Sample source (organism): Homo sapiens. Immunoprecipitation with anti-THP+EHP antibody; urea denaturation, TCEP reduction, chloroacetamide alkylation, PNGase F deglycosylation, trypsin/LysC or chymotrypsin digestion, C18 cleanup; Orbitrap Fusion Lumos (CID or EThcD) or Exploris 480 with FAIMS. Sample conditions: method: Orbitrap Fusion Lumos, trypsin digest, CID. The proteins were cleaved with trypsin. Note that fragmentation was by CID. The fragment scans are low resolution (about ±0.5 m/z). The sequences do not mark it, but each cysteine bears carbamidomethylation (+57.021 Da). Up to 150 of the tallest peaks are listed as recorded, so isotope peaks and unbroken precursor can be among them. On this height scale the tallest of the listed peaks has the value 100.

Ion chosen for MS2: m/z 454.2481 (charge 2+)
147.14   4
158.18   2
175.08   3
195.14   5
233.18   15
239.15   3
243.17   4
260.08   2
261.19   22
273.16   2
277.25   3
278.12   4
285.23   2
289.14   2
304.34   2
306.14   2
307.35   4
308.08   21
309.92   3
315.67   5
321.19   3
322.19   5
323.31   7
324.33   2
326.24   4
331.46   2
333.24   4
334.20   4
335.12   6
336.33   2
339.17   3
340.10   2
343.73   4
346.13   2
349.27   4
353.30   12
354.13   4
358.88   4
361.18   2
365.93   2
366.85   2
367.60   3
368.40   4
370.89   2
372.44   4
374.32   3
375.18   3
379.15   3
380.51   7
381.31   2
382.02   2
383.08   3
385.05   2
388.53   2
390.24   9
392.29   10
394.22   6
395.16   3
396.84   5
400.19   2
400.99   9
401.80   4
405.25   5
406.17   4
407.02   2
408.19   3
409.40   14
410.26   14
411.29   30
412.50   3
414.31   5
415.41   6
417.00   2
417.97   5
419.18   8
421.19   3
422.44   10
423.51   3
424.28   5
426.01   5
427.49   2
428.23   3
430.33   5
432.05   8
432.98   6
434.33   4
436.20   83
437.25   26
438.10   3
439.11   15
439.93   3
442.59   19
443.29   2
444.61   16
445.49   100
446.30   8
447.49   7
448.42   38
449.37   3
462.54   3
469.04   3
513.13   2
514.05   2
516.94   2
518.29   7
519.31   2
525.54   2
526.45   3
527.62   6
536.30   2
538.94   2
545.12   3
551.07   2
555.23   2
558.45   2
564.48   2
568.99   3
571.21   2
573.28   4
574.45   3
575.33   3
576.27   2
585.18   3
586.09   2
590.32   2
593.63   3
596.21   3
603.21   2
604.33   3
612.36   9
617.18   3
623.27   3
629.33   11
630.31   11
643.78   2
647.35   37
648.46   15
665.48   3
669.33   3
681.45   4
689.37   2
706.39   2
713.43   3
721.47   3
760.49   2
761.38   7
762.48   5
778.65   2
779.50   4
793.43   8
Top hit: KLFEENK, probability 0.35 / FIEKENK, probability 0.25
Measured neutral mass: 906.482 Da
Identified fragments under the best match: 147.14 = y1 | 261.19 = y2 | 390.24 = y3 | 518.29 = b4 | 647.35 = b5 | 629.33 = b5-18 | 445.49 = precursor-18^2+ | 648.46 = b5 isotope